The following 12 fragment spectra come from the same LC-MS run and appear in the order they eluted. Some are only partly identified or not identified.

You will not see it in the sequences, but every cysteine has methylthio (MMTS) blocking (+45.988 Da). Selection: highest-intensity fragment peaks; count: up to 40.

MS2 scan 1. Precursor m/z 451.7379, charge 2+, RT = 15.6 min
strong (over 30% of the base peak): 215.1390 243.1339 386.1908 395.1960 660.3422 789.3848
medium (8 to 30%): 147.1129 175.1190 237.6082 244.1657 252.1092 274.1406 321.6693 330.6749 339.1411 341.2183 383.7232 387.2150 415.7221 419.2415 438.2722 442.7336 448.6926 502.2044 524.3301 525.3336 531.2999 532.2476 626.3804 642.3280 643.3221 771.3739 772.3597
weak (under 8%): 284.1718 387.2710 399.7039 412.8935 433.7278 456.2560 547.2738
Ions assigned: y1 = 175.12, a2 = 215.14, b2 = 243.13, y6-H2O^2 = 321.67, y6^2 = 330.67, y7-H2O^2 = 386.19, y7^2 = 395.20, precursor-H2O^2 = 442.73, y5 = 531.30, y6-H2O = 642.33, y6-NH3 = 643.32, y6 = 660.34, y7-H2O = 771.37, y7-NH3 = 772.36, y7 = 789.38
Rank 1: IEEGGNKR
ID confidence: 80%
Competing matches: none in contention

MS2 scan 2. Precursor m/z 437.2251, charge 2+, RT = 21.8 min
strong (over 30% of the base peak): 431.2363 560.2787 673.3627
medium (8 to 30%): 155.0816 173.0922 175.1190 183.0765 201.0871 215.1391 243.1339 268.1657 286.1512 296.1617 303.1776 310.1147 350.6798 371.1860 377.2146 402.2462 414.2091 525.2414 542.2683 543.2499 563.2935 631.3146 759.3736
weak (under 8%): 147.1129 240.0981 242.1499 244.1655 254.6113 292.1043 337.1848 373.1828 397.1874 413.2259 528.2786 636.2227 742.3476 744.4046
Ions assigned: a2 = 173.09, y1 = 175.12, b2-H2O = 183.08, b2 = 201.09, internal LE-CO = 215.14, internal LE = 243.13, y2-NH3 = 286.15, b3-H2O = 296.16, y2 = 303.18, y5^2 = 337.18, y3-H2O = 413.23, y3-NH3 = 414.21, y3 = 431.24, y4-H2O = 542.27, y4-NH3 = 543.25, y4 = 560.28, y5 = 673.36, y6 = 744.40
Rank 1: EALEQQR
ID confidence: 95%
Competing matches: none in contention
Formula: C35H60N12O14
Bond coverage: 6 of 6
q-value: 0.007
Taxon: Mus musculus
Order taken from the database: none

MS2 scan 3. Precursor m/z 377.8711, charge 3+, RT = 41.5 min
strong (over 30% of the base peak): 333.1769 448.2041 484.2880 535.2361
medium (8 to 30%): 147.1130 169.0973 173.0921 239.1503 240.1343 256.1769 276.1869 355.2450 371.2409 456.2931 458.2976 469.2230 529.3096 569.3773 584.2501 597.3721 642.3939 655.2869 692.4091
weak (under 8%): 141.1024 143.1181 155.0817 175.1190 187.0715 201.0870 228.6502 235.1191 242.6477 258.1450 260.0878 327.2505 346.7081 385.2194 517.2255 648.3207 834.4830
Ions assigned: nothing assigned
Rank 1: none found

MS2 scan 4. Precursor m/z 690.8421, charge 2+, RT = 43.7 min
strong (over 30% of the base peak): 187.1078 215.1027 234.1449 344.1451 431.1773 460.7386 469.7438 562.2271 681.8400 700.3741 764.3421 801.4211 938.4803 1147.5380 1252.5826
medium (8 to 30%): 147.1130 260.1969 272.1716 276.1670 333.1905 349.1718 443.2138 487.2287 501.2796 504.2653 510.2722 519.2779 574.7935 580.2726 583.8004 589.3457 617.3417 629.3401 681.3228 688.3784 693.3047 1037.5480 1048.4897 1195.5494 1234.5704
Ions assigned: nothing assigned
Rank 1: not identified

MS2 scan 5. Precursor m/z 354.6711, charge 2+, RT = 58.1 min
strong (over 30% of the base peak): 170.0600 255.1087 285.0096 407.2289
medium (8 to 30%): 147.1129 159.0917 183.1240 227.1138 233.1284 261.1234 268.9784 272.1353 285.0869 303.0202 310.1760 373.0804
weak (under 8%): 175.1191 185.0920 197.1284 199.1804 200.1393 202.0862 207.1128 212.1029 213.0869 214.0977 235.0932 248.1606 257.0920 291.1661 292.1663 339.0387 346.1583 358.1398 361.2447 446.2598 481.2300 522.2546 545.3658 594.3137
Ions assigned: nothing assigned
Rank 1: no reliable match

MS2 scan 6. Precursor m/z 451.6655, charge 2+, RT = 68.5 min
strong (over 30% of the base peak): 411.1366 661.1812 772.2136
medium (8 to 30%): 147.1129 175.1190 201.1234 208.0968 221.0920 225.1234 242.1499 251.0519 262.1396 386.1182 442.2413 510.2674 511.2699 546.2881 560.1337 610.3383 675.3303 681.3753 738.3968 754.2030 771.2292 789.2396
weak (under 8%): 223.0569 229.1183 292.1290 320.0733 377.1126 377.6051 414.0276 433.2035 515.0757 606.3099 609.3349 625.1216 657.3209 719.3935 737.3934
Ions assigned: y1 = 147.11, internal TC-CO = 223.06, b2-NH3 = 225.12, b2 = 242.15, internal TC = 251.05, y2 = 262.14, y6-H2O^2 = 386.12, y3 = 411.14, internal CCD = 414.03, internal TCCD = 515.08, y4 = 560.13, y5 = 661.18, y6-H2O = 771.23, y6-NH3 = 772.21, y6 = 789.24
Rank 1: LQTCCDK
ID confidence: 90%
Competing matches: none in contention
Formula: C33H59N9O12S4
Bond coverage: 6 of 6
Order taken from the database: none
Another precursor seems to contribute: YGAVTFSR [z=2] - y1 = 175.12, b2 = 221.09, b3 = 292.13, y4 = 510.27, y5 = 609.33, y7 = 737.39

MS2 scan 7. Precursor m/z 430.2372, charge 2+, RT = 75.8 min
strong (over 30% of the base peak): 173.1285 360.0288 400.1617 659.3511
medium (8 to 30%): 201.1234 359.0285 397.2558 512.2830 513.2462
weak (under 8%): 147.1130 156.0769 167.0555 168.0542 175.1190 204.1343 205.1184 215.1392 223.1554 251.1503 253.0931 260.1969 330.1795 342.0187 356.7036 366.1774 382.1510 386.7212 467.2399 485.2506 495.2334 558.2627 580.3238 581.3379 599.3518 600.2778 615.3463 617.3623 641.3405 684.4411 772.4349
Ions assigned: y1 = 147.11, a2 = 173.13, b2 = 201.12, internal HI-CO = 223.16, internal HI = 251.15, internal DH = 253.09, y2 = 260.20, y5^2 = 330.18, internal DHI = 366.18, y6^2 = 386.72, y3 = 397.26, internal FDH = 400.16, y4 = 512.28, internal IFDH = 513.25, b5 = 600.28, y5-H2O = 641.34, y5 = 659.35, y6 = 772.43
Rank 1: SIFDHIK
ID confidence: 90%
Competing matches: none in contention
Formula: C40H62N10O11
Bond coverage: 6 of 6
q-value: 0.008
Taxon: Mus musculus
Order taken from the database: none

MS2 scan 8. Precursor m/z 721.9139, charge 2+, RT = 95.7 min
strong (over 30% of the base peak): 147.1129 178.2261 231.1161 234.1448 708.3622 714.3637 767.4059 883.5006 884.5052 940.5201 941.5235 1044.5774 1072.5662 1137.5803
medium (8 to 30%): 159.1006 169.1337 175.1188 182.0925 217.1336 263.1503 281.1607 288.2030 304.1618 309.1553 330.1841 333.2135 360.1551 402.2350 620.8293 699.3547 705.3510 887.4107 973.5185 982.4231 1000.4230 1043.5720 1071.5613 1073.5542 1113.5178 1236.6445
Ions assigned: nothing assigned
Rank 1: unknown

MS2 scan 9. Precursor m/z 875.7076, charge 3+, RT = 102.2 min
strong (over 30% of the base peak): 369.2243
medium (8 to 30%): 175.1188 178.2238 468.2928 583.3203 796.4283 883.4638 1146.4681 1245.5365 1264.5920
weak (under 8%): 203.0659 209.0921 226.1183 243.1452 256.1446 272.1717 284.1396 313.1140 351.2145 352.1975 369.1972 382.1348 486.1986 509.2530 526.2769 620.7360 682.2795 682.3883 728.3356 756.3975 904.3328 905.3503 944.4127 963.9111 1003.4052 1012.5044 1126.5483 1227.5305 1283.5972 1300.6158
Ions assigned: nothing assigned
Rank 1: no peptide assigned

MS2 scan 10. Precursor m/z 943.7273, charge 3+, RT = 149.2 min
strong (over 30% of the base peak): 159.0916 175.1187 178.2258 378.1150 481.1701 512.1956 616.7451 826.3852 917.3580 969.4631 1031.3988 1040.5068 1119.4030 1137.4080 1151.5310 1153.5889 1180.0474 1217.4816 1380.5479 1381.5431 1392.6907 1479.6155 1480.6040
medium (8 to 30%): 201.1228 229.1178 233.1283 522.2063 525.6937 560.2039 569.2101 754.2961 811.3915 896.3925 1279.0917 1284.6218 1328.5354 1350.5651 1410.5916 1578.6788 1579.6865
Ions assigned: nothing assigned
Rank 1: unidentified

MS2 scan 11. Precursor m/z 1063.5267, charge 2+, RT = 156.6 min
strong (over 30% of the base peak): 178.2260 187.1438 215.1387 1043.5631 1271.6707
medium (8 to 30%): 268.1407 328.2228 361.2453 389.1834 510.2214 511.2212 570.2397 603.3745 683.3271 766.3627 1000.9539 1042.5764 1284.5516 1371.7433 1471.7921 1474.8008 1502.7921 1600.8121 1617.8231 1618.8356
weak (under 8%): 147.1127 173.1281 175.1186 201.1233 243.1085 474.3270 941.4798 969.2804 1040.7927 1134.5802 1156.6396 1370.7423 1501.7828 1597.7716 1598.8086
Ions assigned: nothing assigned
Rank 1: no reliable match

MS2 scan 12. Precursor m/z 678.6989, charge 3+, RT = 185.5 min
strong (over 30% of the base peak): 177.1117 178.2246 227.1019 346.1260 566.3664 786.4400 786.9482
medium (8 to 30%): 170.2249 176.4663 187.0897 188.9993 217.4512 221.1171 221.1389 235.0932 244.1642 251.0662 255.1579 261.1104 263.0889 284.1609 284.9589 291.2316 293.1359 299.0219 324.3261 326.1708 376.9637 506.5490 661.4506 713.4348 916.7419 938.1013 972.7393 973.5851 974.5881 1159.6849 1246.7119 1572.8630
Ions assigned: nothing assigned
Rank 1: unassigned

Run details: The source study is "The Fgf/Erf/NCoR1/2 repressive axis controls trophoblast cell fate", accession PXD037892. Sample from Mus musculus. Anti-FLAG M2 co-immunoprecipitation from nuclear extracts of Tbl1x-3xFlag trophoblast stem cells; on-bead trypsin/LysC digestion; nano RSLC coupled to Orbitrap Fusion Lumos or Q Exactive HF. Conditions of this sample: strain: TSGFP trophoblast stem cell line; material: trophoblast stem cells; genotype: Tbl1x-3xFlag overexpression; treatment: PD0325901; dose: 3 µM; extract: anti-FLAG co-immunoprecipitation of nuclear extract, on-bead digest; method: Orbitrap Fusion Lumos. Enzyme: trypsin. The experiment used HCD for fragmentation.